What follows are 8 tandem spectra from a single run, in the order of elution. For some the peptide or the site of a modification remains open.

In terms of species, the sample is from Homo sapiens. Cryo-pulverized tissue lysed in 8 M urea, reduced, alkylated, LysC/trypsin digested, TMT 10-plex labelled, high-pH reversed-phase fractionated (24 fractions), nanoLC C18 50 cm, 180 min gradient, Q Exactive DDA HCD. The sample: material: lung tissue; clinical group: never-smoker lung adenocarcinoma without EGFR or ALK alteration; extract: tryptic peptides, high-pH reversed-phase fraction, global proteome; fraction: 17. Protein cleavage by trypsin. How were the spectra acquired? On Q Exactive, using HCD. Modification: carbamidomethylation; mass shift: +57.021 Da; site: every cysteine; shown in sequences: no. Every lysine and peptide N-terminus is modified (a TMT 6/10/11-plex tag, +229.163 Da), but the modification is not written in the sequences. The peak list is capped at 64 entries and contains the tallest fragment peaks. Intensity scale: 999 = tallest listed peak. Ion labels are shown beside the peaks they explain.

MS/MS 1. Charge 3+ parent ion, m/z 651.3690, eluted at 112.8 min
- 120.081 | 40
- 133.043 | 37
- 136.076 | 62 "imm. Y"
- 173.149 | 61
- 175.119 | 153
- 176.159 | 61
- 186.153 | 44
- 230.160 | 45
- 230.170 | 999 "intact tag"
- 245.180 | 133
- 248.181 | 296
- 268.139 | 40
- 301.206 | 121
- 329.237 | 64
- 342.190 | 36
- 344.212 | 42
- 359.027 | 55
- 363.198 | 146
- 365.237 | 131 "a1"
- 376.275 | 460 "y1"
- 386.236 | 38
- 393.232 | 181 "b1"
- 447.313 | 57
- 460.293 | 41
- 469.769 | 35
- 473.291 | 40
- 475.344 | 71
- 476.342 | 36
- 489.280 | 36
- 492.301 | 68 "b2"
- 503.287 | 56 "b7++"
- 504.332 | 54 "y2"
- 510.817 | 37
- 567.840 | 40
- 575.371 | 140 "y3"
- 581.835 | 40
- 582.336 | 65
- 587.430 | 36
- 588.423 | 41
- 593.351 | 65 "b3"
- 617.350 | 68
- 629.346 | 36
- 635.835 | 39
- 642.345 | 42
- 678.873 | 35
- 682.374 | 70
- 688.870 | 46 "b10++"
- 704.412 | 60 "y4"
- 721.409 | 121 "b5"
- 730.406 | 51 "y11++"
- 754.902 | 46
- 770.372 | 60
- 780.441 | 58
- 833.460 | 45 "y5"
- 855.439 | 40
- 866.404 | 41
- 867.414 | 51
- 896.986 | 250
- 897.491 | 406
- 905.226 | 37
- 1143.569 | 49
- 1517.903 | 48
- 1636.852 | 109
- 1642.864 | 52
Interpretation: YVTGAQRLEEAQK via the M+1 peak
Assignment confidence: fairly high
Modifications: only the fixed ones
Theoretical neutral mass: 1950.0940 Da

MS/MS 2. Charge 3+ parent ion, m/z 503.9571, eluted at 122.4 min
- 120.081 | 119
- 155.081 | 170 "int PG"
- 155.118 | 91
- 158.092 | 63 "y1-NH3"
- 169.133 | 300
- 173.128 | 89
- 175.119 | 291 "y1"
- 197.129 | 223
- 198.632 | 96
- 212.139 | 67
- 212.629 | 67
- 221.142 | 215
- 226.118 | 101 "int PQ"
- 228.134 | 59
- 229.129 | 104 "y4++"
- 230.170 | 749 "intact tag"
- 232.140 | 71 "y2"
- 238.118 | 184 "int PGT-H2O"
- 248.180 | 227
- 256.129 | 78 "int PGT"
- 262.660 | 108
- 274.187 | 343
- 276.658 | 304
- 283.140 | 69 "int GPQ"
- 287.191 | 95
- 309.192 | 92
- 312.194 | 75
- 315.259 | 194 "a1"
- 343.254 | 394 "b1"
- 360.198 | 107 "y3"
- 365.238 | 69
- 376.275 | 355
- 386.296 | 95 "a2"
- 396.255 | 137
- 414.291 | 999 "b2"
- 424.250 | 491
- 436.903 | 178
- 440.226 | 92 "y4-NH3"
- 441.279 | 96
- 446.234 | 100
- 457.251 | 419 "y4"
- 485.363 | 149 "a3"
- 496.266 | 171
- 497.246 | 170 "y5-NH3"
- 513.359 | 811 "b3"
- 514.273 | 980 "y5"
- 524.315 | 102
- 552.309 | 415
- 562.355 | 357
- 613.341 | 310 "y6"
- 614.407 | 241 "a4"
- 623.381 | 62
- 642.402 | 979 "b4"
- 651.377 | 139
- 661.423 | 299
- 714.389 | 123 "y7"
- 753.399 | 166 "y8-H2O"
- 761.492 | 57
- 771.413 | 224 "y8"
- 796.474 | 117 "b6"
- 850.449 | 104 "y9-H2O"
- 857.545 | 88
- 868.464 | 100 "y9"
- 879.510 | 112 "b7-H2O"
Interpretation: IAVQ(deam)PGTVGPQGR
Assignment confidence: high
Modifications: deamidation on Q4
Theoretical neutral mass: 1508.8514 Da
Mass error: -1.3 ppm

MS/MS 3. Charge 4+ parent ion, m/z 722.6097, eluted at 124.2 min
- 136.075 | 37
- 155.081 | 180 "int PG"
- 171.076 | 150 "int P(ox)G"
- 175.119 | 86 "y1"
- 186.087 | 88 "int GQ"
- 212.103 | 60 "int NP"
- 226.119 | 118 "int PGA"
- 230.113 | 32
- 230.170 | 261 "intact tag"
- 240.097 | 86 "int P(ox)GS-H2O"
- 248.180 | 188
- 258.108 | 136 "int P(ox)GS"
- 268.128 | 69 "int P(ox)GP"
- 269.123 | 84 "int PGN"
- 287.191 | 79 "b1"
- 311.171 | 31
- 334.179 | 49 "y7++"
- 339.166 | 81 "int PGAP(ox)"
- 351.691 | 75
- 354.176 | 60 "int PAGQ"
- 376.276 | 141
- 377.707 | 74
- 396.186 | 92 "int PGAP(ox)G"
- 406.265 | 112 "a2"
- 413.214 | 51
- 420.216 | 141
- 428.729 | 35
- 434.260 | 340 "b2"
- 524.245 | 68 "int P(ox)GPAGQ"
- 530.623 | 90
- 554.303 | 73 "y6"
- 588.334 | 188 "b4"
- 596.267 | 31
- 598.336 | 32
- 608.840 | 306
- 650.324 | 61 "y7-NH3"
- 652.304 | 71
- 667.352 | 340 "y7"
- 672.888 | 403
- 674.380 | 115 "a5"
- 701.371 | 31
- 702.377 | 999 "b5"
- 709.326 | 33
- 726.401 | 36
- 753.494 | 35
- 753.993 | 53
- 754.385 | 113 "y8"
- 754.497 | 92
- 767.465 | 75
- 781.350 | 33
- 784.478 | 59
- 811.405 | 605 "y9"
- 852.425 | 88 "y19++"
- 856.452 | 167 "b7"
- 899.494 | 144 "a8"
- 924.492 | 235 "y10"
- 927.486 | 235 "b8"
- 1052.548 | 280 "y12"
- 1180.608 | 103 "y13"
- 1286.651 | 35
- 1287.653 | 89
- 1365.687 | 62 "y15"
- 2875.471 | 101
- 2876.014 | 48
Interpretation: GFPGNPGAP(ox)GSP(ox)GPAGQQGAIGSP(ox)GPAGPR
Assignment confidence: medium

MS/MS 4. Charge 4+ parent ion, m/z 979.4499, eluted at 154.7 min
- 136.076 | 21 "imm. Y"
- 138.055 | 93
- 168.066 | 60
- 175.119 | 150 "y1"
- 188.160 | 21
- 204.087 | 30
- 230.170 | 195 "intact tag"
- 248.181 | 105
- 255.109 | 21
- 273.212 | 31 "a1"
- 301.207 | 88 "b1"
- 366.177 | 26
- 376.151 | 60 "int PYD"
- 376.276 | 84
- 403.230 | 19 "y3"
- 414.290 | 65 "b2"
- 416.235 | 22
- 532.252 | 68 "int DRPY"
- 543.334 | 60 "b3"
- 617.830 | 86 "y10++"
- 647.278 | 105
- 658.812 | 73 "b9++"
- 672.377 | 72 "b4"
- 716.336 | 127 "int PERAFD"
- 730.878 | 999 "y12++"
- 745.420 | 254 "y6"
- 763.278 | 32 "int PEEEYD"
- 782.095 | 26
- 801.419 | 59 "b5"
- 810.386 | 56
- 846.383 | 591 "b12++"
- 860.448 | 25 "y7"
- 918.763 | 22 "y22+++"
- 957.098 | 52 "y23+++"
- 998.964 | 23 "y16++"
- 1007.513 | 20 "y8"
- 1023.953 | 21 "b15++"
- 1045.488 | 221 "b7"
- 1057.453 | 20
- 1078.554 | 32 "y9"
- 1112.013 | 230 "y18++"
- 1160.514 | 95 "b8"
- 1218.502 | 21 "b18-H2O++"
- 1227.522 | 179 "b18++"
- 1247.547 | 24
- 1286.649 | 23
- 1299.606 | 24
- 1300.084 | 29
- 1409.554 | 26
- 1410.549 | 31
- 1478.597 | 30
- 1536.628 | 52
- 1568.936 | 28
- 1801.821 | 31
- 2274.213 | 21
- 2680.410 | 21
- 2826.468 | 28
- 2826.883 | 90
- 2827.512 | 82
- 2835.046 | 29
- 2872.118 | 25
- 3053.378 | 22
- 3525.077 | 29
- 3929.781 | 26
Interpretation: ALEEEEDDRPYDPEEEYDPERAFDTQLVER via the M+1 peak
Assignment confidence: high
Modifications: only the fixed ones
Theoretical neutral mass: 3912.7653 Da

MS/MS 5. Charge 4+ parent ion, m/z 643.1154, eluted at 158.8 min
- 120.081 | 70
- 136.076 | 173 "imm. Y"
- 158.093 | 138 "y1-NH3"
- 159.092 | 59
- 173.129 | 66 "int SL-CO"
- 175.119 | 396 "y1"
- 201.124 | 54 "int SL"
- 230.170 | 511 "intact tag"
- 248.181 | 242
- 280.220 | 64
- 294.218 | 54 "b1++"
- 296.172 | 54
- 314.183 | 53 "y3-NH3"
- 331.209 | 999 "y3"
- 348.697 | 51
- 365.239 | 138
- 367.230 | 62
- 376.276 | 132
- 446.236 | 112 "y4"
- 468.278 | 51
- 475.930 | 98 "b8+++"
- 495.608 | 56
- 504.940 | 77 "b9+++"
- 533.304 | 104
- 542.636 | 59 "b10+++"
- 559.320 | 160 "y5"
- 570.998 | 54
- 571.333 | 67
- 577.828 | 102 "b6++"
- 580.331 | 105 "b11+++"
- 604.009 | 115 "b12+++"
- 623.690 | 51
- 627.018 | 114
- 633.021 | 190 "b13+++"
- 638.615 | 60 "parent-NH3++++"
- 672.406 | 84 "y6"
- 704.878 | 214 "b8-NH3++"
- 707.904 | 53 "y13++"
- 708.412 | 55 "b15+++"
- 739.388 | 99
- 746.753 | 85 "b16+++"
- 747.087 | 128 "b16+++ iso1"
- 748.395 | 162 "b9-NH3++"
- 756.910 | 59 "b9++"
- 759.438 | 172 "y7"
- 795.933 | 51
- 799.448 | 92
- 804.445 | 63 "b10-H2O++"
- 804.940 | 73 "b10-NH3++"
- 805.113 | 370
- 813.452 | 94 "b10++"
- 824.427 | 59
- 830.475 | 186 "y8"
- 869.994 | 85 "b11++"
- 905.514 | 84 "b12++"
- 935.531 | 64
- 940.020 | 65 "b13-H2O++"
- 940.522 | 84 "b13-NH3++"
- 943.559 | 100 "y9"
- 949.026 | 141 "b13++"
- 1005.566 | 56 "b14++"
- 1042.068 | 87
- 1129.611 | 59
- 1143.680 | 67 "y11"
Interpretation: KYSSTERDSLLASLLDGVR via the M+1 peak
Assignment confidence: high
Modifications: only the fixed ones
Theoretical neutral mass: 2567.4325 Da

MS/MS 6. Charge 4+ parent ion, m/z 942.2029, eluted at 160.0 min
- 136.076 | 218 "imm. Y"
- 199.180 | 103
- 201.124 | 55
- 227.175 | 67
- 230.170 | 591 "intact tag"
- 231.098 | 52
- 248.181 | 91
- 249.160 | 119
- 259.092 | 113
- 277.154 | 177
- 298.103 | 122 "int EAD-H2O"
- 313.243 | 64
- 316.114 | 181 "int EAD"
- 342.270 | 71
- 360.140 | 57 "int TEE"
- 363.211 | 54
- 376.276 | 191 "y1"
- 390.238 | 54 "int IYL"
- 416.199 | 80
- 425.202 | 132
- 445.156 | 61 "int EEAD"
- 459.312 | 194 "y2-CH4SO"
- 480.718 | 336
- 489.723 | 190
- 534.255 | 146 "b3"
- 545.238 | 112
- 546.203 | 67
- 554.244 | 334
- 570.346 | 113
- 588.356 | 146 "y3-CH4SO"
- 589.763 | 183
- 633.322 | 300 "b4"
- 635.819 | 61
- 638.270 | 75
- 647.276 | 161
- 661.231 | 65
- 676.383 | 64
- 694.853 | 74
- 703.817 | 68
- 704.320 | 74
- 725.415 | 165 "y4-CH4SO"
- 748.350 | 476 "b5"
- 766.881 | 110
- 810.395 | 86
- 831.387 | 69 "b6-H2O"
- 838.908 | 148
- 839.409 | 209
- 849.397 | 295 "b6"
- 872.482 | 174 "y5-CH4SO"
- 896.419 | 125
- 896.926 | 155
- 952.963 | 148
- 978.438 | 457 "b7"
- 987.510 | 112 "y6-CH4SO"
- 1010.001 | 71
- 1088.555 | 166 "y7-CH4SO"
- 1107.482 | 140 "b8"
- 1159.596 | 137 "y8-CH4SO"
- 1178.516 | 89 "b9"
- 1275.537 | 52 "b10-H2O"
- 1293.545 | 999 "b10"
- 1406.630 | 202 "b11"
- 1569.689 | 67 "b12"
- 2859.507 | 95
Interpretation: SGCVDTEEADIYLLIDGSGSTQATDFHEM(ox)K via the M+2 peak
Assignment confidence: fairly high
Modifications: oxidation on M29
Theoretical neutral mass: 3762.7646 Da

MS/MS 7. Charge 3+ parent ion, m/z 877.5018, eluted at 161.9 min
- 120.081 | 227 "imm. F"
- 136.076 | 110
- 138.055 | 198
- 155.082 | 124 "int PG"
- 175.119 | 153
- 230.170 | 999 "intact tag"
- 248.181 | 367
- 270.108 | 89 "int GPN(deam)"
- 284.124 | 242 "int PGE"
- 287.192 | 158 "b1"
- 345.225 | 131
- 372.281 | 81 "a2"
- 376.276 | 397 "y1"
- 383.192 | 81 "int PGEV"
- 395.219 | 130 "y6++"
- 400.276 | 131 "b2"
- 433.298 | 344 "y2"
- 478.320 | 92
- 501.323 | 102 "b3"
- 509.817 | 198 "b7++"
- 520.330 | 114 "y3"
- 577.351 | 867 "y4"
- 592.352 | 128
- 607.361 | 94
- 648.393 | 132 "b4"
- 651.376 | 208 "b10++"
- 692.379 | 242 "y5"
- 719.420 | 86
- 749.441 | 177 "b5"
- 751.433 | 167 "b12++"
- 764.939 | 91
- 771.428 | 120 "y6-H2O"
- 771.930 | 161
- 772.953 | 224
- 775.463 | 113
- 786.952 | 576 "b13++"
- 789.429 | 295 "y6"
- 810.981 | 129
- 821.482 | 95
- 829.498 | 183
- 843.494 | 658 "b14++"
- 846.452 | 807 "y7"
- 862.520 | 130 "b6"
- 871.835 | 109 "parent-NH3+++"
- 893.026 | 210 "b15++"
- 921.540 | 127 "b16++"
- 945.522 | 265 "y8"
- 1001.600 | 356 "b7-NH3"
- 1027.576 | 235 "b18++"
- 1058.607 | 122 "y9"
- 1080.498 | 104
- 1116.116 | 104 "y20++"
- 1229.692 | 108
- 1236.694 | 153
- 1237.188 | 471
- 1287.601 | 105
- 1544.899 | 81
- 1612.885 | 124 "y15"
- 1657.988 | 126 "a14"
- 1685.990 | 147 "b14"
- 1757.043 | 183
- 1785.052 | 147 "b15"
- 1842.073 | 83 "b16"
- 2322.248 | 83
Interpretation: GLTFTLRPGEVTALVGPN(deam)GSGK
Assignment confidence: high
Modifications: deamidation on N18
Theoretical neutral mass: 2629.4845 Da
Mass error: -0.4 ppm

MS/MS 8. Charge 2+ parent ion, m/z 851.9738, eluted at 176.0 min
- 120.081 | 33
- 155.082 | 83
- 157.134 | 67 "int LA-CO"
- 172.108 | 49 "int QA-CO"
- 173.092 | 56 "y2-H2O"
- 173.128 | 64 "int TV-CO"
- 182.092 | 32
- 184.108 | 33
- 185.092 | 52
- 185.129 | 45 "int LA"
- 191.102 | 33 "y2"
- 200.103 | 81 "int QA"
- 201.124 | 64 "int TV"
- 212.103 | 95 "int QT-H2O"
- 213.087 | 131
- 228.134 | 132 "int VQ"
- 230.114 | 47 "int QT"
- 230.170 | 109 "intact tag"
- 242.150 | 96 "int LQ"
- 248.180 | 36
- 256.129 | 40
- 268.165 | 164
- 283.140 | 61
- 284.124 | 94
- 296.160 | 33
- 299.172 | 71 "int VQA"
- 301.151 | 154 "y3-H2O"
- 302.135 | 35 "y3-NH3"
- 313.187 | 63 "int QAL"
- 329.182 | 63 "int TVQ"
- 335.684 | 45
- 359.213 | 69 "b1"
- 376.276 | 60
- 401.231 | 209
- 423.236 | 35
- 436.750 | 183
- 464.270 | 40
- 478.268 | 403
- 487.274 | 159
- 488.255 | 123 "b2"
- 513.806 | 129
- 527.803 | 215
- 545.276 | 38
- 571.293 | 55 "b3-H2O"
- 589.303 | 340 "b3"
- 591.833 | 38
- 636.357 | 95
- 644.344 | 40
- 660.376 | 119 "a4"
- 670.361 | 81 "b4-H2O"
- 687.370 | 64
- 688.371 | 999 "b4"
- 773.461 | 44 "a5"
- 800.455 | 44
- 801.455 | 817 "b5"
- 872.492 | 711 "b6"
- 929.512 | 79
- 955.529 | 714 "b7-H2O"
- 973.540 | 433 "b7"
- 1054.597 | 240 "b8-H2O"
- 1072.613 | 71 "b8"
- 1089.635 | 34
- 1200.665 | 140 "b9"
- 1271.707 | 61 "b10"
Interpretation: EETVLATVQALQTA
Assignment confidence: high
Modifications: only the fixed ones
Theoretical neutral mass: 1701.9352 Da
Mass error: -1.2 ppm